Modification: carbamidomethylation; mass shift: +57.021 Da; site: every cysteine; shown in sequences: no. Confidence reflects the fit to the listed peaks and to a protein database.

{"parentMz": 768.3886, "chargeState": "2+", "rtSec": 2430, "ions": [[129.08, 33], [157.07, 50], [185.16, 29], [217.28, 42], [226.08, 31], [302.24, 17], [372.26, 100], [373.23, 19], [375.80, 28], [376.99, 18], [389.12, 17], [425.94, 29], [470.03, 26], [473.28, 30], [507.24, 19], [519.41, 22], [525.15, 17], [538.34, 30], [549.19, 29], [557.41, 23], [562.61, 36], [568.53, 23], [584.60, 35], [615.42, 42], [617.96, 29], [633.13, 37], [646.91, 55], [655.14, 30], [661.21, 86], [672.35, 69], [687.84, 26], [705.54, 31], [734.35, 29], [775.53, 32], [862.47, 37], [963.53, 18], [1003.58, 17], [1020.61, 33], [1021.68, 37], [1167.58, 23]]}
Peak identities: 372.26 [y3], 473.28 [y4], 775.53 [y7], 862.47 [y8], 963.53 [y9], 1020.61 [y10], 1167.58 [y11], 584.60 [y11(2+)], 633.13 [y12(2+)], 185.16 [b2], 129.08 [y1-H2O], 1003.58 [y10-NH3], 157.07 [a2], 373.23 [y3+i]
Candidate sequences:
1. ALSPFGTSSSQTPQK (very high)
Molecular formula: C66H106N18O24
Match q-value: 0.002
Source protein: WSC domain-containing protein (FOXG_13095, A0A0J9WSF2)
Residues: 179-193
Precursor neutral mass: 1534.763 Da
Residues whose order the peaks leave open: A1-L2, S9-Q11, P13-K15

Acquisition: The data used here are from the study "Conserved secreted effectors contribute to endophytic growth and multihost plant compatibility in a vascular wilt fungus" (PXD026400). Organism of origin: Fusarium oxysporum f. sp. lycopersici 4287. The study looks for fungal effectors (Early Root Compatibility effectors) that Fusarium oxysporum secretes during early growth on host and non-host plant roots. Secreted proteins were profiled by LC-MS/MS from apoplastic fluid of infected tomato roots or from fungal culture filtrate. Only one run, likely a culture filtrate sample, is included here. Conditions of this sample: strain: 4287; extract: secreted proteins, 3 kDa cutoff concentrate, in-gel trypsin digest. Proteolysis was carried out with trypsin. The instrument in this experiment was LTQ Orbitrap Elite. Expect fragment mass errors of up to 0.5 m/z.